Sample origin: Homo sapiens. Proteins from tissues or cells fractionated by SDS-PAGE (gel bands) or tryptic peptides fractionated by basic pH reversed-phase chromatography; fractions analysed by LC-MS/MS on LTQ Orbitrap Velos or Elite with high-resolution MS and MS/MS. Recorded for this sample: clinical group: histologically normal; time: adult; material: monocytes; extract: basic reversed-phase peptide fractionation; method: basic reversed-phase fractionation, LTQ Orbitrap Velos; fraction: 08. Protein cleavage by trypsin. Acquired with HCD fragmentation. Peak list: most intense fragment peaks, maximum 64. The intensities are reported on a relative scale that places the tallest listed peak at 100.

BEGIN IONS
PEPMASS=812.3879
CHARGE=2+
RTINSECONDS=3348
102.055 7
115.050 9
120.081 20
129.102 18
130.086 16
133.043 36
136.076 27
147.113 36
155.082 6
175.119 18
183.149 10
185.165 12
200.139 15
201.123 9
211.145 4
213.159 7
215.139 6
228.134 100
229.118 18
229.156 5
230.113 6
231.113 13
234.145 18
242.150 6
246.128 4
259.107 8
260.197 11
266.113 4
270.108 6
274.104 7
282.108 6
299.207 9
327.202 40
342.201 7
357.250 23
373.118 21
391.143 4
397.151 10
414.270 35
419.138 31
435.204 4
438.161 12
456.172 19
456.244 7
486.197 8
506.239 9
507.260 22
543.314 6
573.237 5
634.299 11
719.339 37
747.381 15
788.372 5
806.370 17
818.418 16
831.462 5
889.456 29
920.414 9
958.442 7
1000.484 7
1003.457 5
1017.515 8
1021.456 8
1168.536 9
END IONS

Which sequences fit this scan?
(+43.01)-ALVEFTNSPDC(+57.02)LSK, very high, 99%

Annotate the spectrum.
102.055  E immonium
115.050  b1+
120.081  F immonium
129.102  y1-H2O+
130.086  y1-NH3+
133.043  C(cam) immonium
147.113  y1+
185.165  int(LV-CO)
200.139  a2+
201.123  int(LS)
213.159  int(LV)
228.134  b2+
229.118  int(VE)
234.145  y2+
299.207  a3+
327.202  b3+
342.201  int(LVE)
373.118  int(PDC(+57.02))
456.244  b4+
507.260  y4+
573.237  int(PDC(+57.02)LS)
719.339  y6+
806.370  y7+
920.414  y8+
1003.457  y9-H2O+
1021.456  y9+
1168.536  y10+

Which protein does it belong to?
Exportin-7 (XPO7, Q9UIA9), residues 33 to 46.

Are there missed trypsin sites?
None present.